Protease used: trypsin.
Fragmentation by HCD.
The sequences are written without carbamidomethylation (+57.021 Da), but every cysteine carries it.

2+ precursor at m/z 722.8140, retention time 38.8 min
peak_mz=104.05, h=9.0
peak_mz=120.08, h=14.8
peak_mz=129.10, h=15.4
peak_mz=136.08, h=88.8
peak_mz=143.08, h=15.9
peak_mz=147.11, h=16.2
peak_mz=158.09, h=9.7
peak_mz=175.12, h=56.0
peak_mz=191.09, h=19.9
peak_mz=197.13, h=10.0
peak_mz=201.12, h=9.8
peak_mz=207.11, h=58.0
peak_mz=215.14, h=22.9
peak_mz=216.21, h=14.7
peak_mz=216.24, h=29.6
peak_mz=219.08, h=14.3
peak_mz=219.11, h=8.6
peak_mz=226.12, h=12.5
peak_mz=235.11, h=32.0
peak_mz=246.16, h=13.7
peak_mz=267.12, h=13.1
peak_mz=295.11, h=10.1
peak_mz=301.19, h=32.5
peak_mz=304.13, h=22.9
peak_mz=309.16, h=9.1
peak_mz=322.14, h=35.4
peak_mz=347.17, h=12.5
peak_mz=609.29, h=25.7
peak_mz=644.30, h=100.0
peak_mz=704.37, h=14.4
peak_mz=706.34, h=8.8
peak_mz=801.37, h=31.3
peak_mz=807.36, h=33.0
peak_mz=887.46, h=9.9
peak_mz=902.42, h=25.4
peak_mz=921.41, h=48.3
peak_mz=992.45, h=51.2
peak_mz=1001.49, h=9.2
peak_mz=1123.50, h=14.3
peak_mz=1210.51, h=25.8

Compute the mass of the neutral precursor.
Evaluating 2 × (m/z − 1.00728) gives 1443.613 Da.

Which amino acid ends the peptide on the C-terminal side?
R, arginine.

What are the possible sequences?
AYSMANYPAEGDR, 99%

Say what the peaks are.
104.05	immonium M
136.08	immonium Y
158.09	y1-NH3
175.12	y1
191.09	internal-SM-CO
207.11	a2
219.08	internal-SM
235.11	b2
304.13	b3-H2O
322.14	b3
347.17	y3
644.30	y6
807.36	y7
921.41	y8
992.45	y9
1210.51	y11

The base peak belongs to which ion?
m/z 644.30 is y6: the last 6 residues (PAEGDR), charge 1+.